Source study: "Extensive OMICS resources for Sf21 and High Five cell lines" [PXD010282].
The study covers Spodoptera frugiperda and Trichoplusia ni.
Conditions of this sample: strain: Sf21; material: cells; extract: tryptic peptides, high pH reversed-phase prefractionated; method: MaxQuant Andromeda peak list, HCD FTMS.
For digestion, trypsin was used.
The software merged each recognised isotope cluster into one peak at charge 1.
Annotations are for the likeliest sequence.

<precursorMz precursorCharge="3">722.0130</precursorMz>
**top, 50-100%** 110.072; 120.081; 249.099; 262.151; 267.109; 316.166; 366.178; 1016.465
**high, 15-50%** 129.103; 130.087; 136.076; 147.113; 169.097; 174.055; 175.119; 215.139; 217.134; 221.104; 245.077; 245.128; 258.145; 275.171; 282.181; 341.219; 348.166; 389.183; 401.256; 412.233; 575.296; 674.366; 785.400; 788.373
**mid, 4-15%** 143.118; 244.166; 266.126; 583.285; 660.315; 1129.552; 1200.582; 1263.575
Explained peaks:
ion	m/z
immonium H	110.07
immonium F	120.08
y1-H2O	129.10
y1-NH3	130.09
immonium Y	136.08
y1	147.11
b2-H2O	249.10
y2-NH3	258.15
internal HQ	266.13
b2	267.11
y2	275.17
b3-H2O	348.17
b3	366.18
y3	412.23
y4	575.30
b5	660.32
y5	674.37
y6-NH3	785.40
b7	788.37
y9	1263.58
Sequence: EHVFFAGIDW[+31.9898]QQVYHQK
Reliability: probable
Other possibilities: none close
Modified residues: dioxidation on W10
Chemical formula: C101H138N26O28
Calculated mass: 2163.0174 Da
Precursor error: -0.1 ppm
Intensity explained: 52%
Cleavages seen: 10 of 16